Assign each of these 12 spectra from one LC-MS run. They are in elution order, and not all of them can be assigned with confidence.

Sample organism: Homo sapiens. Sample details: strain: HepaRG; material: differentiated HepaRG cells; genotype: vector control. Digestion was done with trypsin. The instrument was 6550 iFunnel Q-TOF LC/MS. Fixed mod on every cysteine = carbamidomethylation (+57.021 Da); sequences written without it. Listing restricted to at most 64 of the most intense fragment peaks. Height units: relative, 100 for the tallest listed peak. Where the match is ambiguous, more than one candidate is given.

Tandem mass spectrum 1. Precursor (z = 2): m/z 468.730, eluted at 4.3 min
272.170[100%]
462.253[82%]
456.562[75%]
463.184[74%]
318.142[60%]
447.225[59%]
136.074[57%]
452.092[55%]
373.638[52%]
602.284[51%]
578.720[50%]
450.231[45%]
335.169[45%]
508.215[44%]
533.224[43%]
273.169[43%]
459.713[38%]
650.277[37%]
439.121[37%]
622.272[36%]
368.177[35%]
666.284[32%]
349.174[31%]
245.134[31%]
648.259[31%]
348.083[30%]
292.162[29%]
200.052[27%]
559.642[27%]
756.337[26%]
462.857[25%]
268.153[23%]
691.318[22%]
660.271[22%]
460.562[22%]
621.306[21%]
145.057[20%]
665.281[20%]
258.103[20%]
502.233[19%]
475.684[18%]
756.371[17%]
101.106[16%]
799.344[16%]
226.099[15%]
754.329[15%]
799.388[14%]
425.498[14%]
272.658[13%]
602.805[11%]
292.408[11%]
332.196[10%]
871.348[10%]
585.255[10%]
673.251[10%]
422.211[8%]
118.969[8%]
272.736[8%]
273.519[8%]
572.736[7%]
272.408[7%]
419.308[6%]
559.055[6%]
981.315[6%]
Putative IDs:
1. YK(+43.01)SQDPR: 0.60
2. (+43.01)-YKSQDPR: 0.15
These differ only in where the modification sits.
Labelled peaks (best match): 136.074 (imm Y), 272.170 (y(2)), 318.142 (b(2)-NH3), 335.169 (b(2)), 585.255 (y(5)-NH3), 602.284 (y(5)), 648.259 (b(5)-NH3), 665.281 (b(5))

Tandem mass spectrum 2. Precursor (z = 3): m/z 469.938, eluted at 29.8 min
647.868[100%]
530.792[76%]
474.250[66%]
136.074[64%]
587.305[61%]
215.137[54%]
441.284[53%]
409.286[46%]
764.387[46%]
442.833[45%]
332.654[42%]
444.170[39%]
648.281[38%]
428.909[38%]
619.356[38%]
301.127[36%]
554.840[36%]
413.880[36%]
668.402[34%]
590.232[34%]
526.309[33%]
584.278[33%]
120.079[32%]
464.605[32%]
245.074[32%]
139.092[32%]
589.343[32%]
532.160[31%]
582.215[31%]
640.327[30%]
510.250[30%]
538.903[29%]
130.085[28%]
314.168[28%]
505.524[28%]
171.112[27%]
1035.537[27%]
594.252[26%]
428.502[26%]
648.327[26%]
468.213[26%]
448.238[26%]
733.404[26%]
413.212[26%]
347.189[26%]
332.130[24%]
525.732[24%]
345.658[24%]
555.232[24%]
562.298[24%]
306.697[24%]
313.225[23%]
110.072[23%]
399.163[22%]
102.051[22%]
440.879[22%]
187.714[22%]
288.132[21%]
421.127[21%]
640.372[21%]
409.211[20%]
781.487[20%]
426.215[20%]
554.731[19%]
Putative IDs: unassigned

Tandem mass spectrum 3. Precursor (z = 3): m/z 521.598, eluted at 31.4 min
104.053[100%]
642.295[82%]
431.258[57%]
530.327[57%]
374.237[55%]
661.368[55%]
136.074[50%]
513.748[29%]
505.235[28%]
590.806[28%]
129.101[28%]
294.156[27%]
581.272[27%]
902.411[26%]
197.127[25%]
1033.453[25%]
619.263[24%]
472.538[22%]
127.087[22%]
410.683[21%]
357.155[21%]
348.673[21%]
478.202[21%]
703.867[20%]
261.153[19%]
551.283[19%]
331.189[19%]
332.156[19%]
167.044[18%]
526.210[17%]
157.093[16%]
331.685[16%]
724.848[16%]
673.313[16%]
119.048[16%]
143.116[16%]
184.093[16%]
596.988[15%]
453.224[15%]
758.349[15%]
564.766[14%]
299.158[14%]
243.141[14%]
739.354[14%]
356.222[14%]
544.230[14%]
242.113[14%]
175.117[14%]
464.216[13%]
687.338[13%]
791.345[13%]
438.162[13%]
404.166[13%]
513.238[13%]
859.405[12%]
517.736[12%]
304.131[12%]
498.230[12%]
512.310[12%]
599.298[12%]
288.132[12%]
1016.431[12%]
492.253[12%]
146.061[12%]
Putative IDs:
1. (+43.01)-NFHTVPYMVGINK: 0.40
Labelled peaks: 104.053 (imm M), 129.101 (y(1)-H2O), 136.074 (imm Y), 197.127 (int VP), 261.153 (y(2)), 331.189 (y(6)²⁺), 374.237 (y(3)), 431.258 (y(4)), 526.210 (b(4)-NH3), 530.327 (y(5)), 642.295 (b(5)), 661.368 (y(6)), 739.354 (b(6)), 902.411 (b(7)), 1016.431 (b(8)-NH3), 1033.453 (b(8))

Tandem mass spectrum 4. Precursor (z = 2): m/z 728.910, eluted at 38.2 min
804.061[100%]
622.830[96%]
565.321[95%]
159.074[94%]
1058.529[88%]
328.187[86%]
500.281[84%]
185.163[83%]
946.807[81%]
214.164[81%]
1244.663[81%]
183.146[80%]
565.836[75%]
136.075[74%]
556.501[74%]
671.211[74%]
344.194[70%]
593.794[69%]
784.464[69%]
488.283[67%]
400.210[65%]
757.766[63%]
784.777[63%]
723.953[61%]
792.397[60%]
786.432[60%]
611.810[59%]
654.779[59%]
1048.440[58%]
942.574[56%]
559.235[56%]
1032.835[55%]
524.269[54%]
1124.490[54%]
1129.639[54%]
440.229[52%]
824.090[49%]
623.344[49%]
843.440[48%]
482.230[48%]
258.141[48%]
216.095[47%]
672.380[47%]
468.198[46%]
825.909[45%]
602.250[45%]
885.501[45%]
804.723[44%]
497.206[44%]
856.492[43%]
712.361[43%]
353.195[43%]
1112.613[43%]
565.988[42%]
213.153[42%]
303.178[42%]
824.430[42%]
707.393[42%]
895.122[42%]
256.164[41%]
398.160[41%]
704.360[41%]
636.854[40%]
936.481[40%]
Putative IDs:
1. VLDPFTIK(+43.01)PLDR: 0.90
PTMs: carbamylation on K8 | Elemental formula: C67H109N17O19 | Cleavages seen: 6 of 11 | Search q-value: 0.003 | Protein's organism: Homo sapiens
Labelled peaks: 185.163 (a(2)), 328.187 (b(3)), 500.281 (y(4)), 565.321 (y(9)²⁺), 622.830 (y(10)²⁺), 784.464 (y(6)), 786.432 (b(7)), 885.501 (y(7)), 1112.613 (y(9)-NH3), 1129.639 (y(9)), 1244.663 (y(10))

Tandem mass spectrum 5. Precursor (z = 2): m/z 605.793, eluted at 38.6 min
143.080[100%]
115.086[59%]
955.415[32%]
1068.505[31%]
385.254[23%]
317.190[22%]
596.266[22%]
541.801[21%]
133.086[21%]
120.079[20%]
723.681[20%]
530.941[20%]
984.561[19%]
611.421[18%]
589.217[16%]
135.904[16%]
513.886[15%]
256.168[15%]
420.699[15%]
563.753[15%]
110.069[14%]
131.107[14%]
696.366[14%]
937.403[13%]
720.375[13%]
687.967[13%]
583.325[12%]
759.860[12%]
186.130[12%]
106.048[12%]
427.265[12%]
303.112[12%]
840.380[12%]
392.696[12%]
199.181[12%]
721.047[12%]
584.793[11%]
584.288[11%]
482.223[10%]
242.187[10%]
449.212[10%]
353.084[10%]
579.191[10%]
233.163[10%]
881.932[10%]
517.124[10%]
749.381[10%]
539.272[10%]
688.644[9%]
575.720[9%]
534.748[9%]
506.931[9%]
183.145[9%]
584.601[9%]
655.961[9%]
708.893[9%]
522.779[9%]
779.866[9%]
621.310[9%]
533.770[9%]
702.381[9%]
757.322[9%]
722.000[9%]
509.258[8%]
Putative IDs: unidentified

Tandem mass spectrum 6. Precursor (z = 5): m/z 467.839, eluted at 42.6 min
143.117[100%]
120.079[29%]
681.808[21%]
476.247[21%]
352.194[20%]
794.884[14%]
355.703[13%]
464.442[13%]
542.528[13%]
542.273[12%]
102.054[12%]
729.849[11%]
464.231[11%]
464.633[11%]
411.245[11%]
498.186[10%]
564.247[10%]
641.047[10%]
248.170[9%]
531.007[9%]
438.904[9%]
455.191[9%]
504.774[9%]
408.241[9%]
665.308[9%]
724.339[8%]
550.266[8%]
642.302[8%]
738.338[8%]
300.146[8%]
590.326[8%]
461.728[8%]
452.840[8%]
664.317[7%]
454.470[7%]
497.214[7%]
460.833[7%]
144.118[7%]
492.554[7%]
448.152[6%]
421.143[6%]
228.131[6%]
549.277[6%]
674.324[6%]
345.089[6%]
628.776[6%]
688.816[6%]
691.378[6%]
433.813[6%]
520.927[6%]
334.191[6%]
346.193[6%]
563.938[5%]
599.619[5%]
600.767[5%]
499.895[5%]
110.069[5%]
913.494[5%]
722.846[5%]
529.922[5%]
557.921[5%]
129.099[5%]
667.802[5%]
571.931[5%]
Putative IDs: unassigned

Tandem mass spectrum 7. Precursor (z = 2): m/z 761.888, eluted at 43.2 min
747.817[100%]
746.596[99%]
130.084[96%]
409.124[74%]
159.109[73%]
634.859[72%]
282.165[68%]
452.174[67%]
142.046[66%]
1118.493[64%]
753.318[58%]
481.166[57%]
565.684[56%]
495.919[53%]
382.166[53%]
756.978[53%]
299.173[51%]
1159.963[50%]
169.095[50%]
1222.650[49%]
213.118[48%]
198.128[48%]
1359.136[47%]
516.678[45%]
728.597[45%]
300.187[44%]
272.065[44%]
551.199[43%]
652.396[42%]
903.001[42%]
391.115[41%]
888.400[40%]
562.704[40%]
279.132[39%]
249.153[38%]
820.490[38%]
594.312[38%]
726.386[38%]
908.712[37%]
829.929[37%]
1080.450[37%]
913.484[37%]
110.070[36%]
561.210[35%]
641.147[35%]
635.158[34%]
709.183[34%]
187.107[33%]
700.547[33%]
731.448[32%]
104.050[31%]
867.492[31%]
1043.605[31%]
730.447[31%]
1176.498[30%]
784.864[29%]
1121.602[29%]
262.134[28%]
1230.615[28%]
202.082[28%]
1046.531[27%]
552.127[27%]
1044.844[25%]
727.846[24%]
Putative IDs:
1. CQ(-17.03)HAAEIITDLLR: 0.40
Labelled peaks: 110.070 (imm H), 272.065 (b(2)), 391.115 (b(3)-H2O), 409.124 (b(3)), 551.199 (b(5)), 730.447 (y(6)), 888.400 (b(8)-H2O), 1043.605 (y(9))

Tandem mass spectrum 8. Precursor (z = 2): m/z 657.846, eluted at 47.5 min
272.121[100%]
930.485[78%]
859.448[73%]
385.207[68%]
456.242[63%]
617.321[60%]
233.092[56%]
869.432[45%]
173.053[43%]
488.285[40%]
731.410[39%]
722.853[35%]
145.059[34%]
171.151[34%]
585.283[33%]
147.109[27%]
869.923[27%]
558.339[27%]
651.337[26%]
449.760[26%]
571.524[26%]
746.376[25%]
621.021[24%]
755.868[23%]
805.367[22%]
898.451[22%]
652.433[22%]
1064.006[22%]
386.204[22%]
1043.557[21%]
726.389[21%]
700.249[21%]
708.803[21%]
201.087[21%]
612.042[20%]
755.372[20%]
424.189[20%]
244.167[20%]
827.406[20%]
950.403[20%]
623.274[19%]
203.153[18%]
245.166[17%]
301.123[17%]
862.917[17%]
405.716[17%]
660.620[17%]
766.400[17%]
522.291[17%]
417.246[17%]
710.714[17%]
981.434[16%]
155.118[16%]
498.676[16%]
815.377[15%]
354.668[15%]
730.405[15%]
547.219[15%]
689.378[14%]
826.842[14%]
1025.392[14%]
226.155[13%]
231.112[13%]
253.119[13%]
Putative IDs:
1. (+43.01)-EVLAELEALER: 0.90
PTMs: carbamylation on the N-terminus | Elemental formula: C56H95N15O21 | Cleavages seen: 8 of 10 | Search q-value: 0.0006 | Protein's organism: Homo sapiens
Labelled peaks: 145.059 (a(1)), 173.053 (b(1)), 201.087 (int AE), 272.121 (b(2)), 385.207 (b(3)), 417.246 (y(3)), 456.242 (b(4)), 488.285 (y(4)), 522.291 (y(9)²⁺), 585.283 (b(5)), 617.321 (y(5)), 730.405 (y(6)), 827.406 (b(7)), 859.448 (y(7)), 898.451 (b(8)), 930.485 (y(8)), 1043.557 (y(9))

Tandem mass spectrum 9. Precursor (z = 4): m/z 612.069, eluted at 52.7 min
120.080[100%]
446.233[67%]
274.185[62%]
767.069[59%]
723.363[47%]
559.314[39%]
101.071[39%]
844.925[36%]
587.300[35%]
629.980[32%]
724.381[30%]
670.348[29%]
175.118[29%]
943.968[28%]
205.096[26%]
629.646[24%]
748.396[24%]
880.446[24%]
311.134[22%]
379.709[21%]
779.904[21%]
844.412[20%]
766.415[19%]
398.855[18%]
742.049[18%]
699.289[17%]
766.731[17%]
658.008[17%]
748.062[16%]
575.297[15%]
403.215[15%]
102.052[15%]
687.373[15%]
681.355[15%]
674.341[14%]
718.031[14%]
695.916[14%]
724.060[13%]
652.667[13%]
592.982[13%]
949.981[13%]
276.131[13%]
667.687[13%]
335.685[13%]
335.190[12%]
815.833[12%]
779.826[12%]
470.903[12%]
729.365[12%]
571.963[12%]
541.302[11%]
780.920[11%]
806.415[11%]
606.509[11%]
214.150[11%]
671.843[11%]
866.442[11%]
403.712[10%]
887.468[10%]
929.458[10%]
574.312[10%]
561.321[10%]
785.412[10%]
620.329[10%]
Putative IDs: not identified

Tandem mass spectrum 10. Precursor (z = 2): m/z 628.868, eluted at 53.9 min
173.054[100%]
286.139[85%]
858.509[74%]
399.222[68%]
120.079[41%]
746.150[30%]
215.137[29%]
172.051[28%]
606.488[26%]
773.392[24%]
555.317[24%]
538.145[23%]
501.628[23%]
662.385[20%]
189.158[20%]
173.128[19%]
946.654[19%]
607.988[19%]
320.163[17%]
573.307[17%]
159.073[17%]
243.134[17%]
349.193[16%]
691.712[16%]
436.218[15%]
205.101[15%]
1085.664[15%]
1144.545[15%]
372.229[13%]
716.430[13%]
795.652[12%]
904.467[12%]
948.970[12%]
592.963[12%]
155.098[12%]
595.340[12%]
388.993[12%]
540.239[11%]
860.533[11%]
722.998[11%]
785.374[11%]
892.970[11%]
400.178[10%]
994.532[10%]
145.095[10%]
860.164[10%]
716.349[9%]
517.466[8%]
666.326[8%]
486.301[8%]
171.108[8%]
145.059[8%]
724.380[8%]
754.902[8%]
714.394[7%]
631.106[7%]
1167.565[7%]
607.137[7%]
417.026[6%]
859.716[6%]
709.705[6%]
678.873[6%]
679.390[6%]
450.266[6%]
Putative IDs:
1. (+43.01)-ELLPVLISAMK: 0.90
PTMs: carbamylation on the N-terminus | Elemental formula: C57H101N13O16S | Cleavages seen: 6 of 10 | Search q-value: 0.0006 | Protein's organism: Homo sapiens
Labelled peaks: 145.059 (a(1)), 173.054 (b(1)), 286.139 (b(2)), 349.193 (y(3)), 372.229 (y(7)-H2O²⁺), 399.222 (b(3)), 436.218 (y(4)), 486.301 (y(9)²⁺), 595.340 (b(5)), 662.385 (y(6)), 858.509 (y(8))

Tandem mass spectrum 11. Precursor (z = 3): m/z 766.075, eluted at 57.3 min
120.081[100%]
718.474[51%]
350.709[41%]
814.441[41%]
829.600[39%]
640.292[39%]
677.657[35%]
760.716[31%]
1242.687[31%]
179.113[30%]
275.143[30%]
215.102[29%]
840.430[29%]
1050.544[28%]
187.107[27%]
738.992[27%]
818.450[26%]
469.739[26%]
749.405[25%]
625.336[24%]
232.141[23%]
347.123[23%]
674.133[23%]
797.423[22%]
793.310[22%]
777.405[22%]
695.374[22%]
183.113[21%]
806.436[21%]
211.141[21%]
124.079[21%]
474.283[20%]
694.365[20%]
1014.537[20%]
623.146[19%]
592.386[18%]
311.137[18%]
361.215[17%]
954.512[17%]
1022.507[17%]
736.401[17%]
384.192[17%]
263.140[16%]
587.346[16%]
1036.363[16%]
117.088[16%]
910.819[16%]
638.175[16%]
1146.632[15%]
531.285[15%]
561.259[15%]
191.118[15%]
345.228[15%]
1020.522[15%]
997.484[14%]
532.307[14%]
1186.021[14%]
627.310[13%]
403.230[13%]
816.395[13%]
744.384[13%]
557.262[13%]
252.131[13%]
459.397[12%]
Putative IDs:
1. DVPFSVVYFPLFANLNQLGR: 0.65
Labelled peaks: 120.081 (imm F), 187.107 (a(2)), 215.102 (b(2)), 232.141 (y(2)), 345.228 (y(3)), 350.709 (y(6)²⁺), 627.310 (b(6)-H2O), 695.374 (y(12)²⁺), 744.384 (b(7)), 797.423 (y(7)-NH3), 814.441 (y(7)), 1242.687 (y(11))

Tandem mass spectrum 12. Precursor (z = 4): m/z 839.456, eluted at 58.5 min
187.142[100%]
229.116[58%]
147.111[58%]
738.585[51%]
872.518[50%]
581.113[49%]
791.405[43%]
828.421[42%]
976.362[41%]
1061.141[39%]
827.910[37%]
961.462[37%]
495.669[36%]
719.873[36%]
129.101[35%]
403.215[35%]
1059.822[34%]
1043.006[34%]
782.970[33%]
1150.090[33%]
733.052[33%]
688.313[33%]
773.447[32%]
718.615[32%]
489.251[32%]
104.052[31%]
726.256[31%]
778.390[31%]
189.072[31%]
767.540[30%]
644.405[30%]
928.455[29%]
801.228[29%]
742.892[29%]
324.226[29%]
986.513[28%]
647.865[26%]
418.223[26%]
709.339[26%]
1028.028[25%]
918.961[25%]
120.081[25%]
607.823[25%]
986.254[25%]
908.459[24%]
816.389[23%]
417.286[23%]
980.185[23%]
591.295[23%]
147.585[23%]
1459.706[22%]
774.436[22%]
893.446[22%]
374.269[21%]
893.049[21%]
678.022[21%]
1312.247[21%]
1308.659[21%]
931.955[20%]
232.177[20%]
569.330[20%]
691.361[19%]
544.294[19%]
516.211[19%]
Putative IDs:
1. TLSTIATSTDAASVVHSTDLVVEAIVENLK(+43.01)VK: 0.30
2. TLSTIATSTDAASVVHSTDLVVEAIVENLKVK(+43.01): 0.10
These differ only in where the modification sits.
Labelled peaks (best match): 129.101 (y(1)-H2O), 147.111 (y(1)), 187.142 (a(2)), 403.215 (b(4)), 417.286 (y(3)), 569.330 (b(6)-H2O), 644.405 (y(5)), 773.447 (y(6)), 778.390 (b(16)²⁺), 872.518 (y(7)), 986.513 (b(20)²⁺), 1150.090 (b(23)²⁺)